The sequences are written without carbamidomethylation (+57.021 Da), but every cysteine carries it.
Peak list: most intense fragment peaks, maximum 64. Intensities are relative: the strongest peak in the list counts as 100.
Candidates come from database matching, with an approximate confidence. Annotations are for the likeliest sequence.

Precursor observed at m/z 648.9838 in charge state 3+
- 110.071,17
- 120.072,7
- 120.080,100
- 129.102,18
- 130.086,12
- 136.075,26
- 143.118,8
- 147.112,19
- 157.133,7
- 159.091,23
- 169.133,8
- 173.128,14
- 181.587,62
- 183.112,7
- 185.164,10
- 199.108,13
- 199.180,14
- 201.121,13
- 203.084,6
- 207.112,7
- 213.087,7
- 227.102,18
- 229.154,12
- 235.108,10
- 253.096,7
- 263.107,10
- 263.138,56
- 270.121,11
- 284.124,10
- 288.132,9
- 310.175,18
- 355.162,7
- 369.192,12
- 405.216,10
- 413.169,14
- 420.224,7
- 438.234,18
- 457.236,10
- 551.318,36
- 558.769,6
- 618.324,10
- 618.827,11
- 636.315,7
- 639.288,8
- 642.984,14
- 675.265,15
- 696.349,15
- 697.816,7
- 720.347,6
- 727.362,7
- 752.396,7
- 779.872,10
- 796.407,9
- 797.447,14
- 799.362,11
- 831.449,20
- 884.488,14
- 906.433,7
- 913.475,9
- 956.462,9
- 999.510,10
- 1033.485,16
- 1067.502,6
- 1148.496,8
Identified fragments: 147.112 = y1 +K; 310.175 = y2 +Y; 438.234 = y3 +Q; 551.318 = y4 +I; 797.447 = y6 +FV; 884.488 = y7 +S; 999.510 = y8 +D; 779.872 = y13²⁺; 288.132 = b2 +WT; 799.362 = b7; 1148.496 = b10 +FDS; 129.102 = y1-H2O; 130.086 = y1-NH3; 420.224 = y3-H2O; 270.121 = b2-H2O; 369.192 = b3-H2O; 642.984 = prec-H2O³⁺; 284.124 = internal PEG; 120.080 = immonium F; 136.075 = immonium Y; 159.091 = immonium W
Top candidate: WTVPEGEFDSFVIQYK
Probability: 0.99
Mods: none
Calculated monoisotopic mass: 1943.9305 Da
Mass error: -0.5 ppm
Protein match: Tenascin-X (TNXB, P22105)
Location: 1082-1097

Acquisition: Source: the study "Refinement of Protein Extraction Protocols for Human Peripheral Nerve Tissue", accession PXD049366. organism=Homo sapiens. Recorded for this sample: material: sural nerve tissue, fresh frozen; extract: RIPA buffer then 8 M urea, Bullet Blender; dose: 4700 µg tissue. Peptides were generated by digestion with trypsin. Spectra from Orbitrap Eclipse, fragmentation method HCD.